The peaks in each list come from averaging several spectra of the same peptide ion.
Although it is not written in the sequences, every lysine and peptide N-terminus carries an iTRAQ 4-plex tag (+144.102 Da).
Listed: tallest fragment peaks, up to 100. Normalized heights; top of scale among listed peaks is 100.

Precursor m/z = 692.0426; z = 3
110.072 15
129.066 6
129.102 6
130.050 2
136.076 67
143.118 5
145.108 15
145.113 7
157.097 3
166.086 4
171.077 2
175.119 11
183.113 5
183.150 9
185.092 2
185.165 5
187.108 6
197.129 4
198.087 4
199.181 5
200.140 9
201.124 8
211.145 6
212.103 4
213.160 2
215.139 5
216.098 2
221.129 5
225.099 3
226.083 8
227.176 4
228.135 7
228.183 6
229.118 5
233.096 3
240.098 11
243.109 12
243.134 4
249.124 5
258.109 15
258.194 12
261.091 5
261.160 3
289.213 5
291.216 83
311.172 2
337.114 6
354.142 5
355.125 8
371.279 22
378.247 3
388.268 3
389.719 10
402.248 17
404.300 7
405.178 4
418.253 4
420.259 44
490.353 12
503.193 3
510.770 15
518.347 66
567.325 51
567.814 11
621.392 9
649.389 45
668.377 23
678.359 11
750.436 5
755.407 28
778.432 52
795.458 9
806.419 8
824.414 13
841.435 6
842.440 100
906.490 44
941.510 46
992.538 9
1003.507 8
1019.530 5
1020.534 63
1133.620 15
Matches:
  LLFMEQNLVSSTFEK | very strong, 99%
PTMs: only the fixed ones | Molecular formula: C89[13C]6H152N20[15N]2O27S | Monoisotopic mass: 2073.1060 Da | Backbone bonds with an ion: 14 of 14 | Residues the ladder does not order: none
Fragment assignments:
y6	842.440
y1	291.216
b3	518.347
b7	1020.534
b5	778.432
y3	567.325
y7	941.510
b4	649.389
y2	420.259
b6	906.490
y5	755.407
y4	668.377
b2	371.279
y2-H2O	402.248
tag ion	145.108
b8	1133.620
EQ internal	258.109
QN internal	243.109
a3	490.353
b1	258.194
EQ-H2O internal	240.098
a7	992.538
NL-CO internal	200.140
a4	621.392
b7-NH3	1003.507
NL internal	228.135
VS internal	187.108
TF-CO internal	221.129
a5	750.436
LV-CO internal	185.165
ME internal	261.091
TF internal	249.124
ME-CO internal	233.096
LF internal	261.160
MEQN internal	503.193
LV internal	213.160

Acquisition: Sample source (organism): Plasmodium falciparum. Precursor fragmentation: HCD.